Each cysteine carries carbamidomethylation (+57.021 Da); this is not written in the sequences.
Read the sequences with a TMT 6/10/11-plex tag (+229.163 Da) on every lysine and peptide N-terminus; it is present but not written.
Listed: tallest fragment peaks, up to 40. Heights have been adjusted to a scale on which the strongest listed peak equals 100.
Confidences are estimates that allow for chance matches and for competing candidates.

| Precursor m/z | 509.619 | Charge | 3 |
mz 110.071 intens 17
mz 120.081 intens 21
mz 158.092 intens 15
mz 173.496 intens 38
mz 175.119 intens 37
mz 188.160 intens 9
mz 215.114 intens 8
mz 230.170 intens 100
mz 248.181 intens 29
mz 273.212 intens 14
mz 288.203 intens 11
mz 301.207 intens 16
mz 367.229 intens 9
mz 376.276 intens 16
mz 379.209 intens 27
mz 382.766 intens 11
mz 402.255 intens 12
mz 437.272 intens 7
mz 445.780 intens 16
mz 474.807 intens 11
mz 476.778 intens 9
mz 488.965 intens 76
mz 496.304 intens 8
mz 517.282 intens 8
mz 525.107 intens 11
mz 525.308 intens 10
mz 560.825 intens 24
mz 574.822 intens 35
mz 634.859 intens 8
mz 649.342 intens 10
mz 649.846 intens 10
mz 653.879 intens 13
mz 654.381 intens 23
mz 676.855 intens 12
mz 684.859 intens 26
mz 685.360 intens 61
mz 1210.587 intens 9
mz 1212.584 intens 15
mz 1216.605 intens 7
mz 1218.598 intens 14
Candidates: {"ATMKEEFGR": "99%"}
Calculated mass: 1525.8328 Da; Bonds covered: 5 of 8; Neutral mass: 1525.835 Da
Ion assignments:
120.081	F immonium
158.092	y1-17
175.119	y1
215.114	y2-17
230.170	intact tag
273.212	a1
301.207	b1
379.209	y3
402.255	b2
445.780	b4^2
574.822	b6^2

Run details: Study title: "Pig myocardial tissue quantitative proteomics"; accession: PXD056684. Taxonomy: Sus scrofa domesticus. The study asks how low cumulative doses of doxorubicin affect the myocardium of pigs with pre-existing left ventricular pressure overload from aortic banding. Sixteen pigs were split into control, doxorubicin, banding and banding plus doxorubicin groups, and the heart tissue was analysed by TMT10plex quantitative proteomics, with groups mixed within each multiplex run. Protease: trypsin. Note that the data were acquired on Orbitrap Fusion with HCD fragmentation.